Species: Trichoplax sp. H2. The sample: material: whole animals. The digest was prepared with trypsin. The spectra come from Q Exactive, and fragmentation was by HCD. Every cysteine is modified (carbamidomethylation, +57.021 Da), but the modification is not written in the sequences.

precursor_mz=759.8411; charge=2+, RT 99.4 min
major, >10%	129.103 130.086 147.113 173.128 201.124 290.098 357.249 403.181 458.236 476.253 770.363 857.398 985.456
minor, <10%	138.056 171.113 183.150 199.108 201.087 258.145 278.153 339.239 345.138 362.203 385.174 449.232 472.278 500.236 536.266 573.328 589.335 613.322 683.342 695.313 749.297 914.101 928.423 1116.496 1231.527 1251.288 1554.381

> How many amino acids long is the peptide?
15 residues long.

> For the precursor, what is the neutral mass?
1517.668 Da, which is the difference m/z − 1.00728 multiplied by 2.

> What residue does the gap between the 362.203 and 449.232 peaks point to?
Gap 87.029: serine (S), residue mass 87.032.

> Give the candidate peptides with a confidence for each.
  LSSDMGASSFSSSQK (0.99)

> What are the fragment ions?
{"y(1)-H2O": 129.103, "y(1)-NH3": 130.086, "y(1)": 147.113, "a(2)": 173.128, "b(2)": 201.124, "y(2)-NH3": 258.145, "internal-SSD": 290.098, "y(3)": 362.203, "b(4)-H2O": 385.174, "b(4)": 403.181, "y(4)": 449.232, "y(5)": 536.266, "y(6)": 683.342, "y(7)": 770.363, "y(8)": 857.398, "y(10)": 985.456, "y(11)": 1116.496, "y(12)": 1231.527}

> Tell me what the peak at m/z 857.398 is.
Peak at m/z 857.398, assigned y(8): the last 8 residues (SSFSSSQK), charge 1+.

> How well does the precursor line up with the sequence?
Calculated m/z 759.8407 implies an error of +0.6 ppm.